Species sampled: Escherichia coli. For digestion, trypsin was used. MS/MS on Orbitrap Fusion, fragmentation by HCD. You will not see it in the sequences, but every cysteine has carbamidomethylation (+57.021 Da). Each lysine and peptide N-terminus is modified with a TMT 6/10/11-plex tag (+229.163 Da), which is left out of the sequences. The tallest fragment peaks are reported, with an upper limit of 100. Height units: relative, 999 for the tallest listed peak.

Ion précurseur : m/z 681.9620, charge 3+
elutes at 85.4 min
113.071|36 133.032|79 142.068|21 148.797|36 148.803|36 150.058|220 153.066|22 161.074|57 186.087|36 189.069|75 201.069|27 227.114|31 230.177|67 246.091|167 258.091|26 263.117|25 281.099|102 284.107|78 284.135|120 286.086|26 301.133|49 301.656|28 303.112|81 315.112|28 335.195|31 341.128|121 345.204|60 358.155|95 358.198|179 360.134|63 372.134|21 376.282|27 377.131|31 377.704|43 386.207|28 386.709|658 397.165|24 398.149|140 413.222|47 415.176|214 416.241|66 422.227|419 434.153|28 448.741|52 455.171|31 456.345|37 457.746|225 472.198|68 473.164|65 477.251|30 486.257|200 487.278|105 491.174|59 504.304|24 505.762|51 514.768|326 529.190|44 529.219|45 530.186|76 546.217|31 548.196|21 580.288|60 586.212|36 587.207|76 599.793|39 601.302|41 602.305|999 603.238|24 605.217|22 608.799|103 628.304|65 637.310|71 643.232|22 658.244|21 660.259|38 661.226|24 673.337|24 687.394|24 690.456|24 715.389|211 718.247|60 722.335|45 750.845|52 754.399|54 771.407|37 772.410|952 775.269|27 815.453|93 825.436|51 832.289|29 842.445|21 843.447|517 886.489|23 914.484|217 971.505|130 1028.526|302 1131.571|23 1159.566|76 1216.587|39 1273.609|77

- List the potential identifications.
  DAADLGAAGGMGGMGGMGGMM (99%)

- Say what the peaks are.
  150.06 = y1, 161.07 = internal GM-28, 186.09 = internal AGG, 189.07 = internal GM, 246.09 = internal GGM, 281.10 = y2, 303.11 = internal GGMG, 345.20 = b1, 377.13 = y4-18, 416.24 = b2, 487.28 = b3, 602.31 = b4, 687.39 = a5, 715.39 = b5, 754.40 = b6-18, 772.41 = b6, 815.45 = a7, 825.44 = b7-18, 843.45 = b7, 886.49 = a8, 914.48 = b8, 971.51 = b9, 1028.53 = b10, 1131.57 = a11, 1159.57 = b11, 1216.59 = b12, 1273.61 = b13

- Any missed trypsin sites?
  Zero.

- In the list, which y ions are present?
  y1 and y2.

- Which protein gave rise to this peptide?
  Chaperonin GroEL (groEL, P0A6F7), residues 528 to 548.